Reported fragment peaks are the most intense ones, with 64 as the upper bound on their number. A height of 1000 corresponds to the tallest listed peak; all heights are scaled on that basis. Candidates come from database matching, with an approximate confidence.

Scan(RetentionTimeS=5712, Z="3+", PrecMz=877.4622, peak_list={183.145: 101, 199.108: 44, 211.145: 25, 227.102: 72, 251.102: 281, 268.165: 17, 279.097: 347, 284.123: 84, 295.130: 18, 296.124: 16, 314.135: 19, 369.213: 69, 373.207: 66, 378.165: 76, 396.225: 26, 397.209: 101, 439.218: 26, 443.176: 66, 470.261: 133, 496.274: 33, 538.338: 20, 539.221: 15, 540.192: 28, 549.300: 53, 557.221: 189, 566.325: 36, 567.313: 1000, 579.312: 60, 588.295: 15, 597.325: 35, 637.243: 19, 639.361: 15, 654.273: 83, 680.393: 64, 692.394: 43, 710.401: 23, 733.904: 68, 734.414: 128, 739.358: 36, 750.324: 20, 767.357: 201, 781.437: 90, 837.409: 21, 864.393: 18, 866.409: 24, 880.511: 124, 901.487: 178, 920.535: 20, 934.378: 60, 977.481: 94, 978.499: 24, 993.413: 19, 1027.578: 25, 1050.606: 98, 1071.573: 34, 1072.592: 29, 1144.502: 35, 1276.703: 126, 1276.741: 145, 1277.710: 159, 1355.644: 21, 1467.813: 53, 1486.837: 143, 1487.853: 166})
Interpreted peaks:
373.21  y3+ +PEK
470.26  y4+ +P
567.31  y5+ +P
680.39  y6+ +I
781.44  y7+ +T
880.51  y8+ +V
1050.61  y10+ +GI
1276.70  y12+ +PE
1486.84  y14+ +PI
279.10  b2+ +DY
378.17  b3+ +V
934.38  b8+
1144.50  b10+ +PI
549.30  y5-H2O+
251.10  a2+
199.11  int PE-CO
211.15  int PI
227.10  int PE
284.12  int PEG
296.12  int PSE-H2O
314.14  int PSE
397.21  int IPEG
443.18  int PSEE
496.27  int PEGIV
557.22  int PSEEN
597.33  int PEGIVT
654.27  int PSEENP
1277.71  y12+ 13C
1487.85  y14+ 13C
Hits:
  DYVPSEENPIPIPEGIVTIPPPEK	99%
Intensity explained: 69%
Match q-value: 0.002
From protein: Hypercellular protein HypA (SMACR_06618, A0A8S8ZIF0)
Protein's organism: Sordaria macrospora
Neutral mass: 2629.365 Da
Stretches of unproven order: D1-Y2, P4-N8, P9-I10, P11-I12, P13-E14, G15-I16, P22-K24

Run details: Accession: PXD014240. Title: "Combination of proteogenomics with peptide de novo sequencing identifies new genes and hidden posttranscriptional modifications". Organism(s): Sordaria macrospora. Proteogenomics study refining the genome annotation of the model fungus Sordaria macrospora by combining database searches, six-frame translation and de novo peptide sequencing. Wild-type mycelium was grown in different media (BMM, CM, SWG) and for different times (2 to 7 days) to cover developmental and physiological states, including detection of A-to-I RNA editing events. Recorded for this sample: strain: R19027 (wild type); genotype: wild type; genome: PRJNA391581; material: mycelium; time: 7 days; medium: BMM liquid medium; method: trypsin digestion, pH 8. Proteins were subjected to digestion with trypsin.